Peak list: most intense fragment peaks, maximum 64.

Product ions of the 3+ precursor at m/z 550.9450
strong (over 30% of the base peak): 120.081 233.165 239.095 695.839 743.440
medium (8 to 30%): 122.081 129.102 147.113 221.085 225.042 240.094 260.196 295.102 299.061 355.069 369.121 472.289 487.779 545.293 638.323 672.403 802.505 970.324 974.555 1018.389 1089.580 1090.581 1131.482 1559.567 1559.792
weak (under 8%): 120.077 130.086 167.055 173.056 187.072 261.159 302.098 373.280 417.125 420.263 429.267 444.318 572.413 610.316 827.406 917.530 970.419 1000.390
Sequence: FIDGEDGDTEKAIIK
Estimated confidence: firm, 99%
Modified residues: none; Chemical formula: C72H115N17O27; Theoretical neutral mass: 1649.8148 Da; Error: -1.0 ppm; Bonds covered: 11 of 14; Neutral mass: 1649.813 Da; Residues the ladder does not order: F1-I2, G4-E5, T9-E10
Peak identities: 120.081 is imm F; 129.102 is y1-18; 130.086 is y1-17; 147.113 is y1; 173.056 is int. DG; 187.072 is int. GE; 233.165 is a2; 260.196 is y2; 261.159 is b2; 302.098 is int. DGE; 373.280 is y3; 417.125 is int. DGED; 444.318 is y4; 487.779 is y9^2; 545.293 is y10^2; 572.413 is y5; 638.323 is y12^2; 695.839 is y13^2; 802.505 is y7; 917.530 is y8; 974.555 is y9; 1089.580 is y10

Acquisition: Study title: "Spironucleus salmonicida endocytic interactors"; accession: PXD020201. organism=Spironucleus salmonicida. Experimental condition: extract: native anti-HA co-immunoprecipitation eluate. The proteins underwent trypsin digestion. The instrument in this experiment was Orbitrap Fusion Lumos.